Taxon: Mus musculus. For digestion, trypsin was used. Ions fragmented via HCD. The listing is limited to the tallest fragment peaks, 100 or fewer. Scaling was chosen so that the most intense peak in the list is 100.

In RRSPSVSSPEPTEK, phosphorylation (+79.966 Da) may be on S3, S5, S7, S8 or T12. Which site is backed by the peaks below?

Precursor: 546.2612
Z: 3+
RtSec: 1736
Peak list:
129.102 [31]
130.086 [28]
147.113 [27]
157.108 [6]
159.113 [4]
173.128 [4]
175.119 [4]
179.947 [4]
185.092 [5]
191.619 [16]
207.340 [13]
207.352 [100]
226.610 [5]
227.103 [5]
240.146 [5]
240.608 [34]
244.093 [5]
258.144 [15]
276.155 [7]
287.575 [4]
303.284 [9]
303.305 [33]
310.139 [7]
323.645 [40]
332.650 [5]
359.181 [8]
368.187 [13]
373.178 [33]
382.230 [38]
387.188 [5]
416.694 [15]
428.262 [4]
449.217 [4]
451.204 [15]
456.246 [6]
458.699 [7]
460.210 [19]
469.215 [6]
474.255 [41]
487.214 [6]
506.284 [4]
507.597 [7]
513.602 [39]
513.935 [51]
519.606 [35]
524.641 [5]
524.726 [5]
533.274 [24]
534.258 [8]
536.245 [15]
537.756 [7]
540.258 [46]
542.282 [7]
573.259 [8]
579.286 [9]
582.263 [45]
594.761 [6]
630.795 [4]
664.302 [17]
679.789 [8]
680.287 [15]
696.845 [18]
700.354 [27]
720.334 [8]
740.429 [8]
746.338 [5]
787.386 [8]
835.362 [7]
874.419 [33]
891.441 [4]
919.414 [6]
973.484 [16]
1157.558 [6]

Localization to S3 is in line with b3 2+ at 240.608, y11 2+ at 579.286 and y11 at 1157.558; localization to S5 is not. Agreement with b3 2+ at 240.608, y8 at 874.419 and y9 at 973.484 is found for S3 but not for S7. Ion evidence (b3 2+ at 240.608, y8 at 874.419 and y9 at 973.484) fits S3, not S8. S3 bears the modification, and the peptide is RRS(ph)PSVSSPEPTEK.

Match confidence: 0.99
Fragment annotation:
129.102  y1-H2O
130.086  y1-NH3
147.113  y1
157.108  b2 2+
185.092  int. PS
191.619  b3-H3PO4 2+
227.103  int. PE
240.146  b4-H3PO4 2+
240.608  b3 2+
258.144  y2-H2O
276.155  y2
323.645  b5-H2O 2+
332.650  b5 2+
373.178  b6-H2O 2+
382.230  b3-H3PO4
416.694  b7-H2O 2+
456.246  y4-H2O
460.210  b8-H2O 2+
469.215  b8 2+
474.255  y4
513.602  parent-H3PO4 3+
513.935  parent-H3PO4 3+ isotope
533.274  b10-H3PO4 2+
540.258  parent-H2O 3+
573.259  b10-H2O 2+
579.286  y11 2+
582.263  b10 2+
630.795  b11 2+
696.845  b13-H3PO4 2+
700.354  y6
746.338  b6-NH3
787.386  y7
874.419  y8
919.414  b8-H2O
973.484  y9
1157.558  y11